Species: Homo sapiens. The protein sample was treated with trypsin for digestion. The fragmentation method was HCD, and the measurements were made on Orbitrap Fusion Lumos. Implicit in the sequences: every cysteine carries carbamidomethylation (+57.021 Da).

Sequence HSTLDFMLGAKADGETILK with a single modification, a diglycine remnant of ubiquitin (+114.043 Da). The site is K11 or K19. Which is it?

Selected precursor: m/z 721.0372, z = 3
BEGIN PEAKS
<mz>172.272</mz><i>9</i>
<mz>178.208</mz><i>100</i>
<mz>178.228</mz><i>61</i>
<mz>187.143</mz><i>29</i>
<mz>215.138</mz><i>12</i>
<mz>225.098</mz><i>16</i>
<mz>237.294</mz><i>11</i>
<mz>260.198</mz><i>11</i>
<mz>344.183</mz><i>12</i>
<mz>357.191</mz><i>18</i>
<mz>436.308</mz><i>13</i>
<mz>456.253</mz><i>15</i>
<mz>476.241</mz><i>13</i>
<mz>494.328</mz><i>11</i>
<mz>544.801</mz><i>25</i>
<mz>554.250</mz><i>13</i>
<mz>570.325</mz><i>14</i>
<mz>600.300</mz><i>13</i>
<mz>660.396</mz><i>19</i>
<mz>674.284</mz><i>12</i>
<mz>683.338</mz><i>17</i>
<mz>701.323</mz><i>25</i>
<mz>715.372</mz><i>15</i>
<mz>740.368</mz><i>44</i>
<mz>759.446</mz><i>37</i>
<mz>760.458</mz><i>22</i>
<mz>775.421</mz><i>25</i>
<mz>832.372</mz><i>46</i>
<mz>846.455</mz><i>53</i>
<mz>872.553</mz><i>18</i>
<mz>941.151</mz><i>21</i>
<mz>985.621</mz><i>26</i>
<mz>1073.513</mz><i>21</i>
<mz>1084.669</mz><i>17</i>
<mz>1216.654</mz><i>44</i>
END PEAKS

Putting the modification on K11 matches y3++ at 187.143, y7 at 775.421 and y8 at 846.455; putting it on K19 does not. Position of the modification: K11. Written out: HSTLDFMLGAK(gg)ADGETILK.

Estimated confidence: 0.99
What each peak is:
y3++	187.143
b2	225.098
y2	260.198
int(ETI)	344.183
y9++	544.801
b5	554.250
y6	660.396
b6	701.323
precursor-NH3+++	715.372
y7	775.421
b7	832.372
y8	846.455
b10	1073.513
y11	1216.654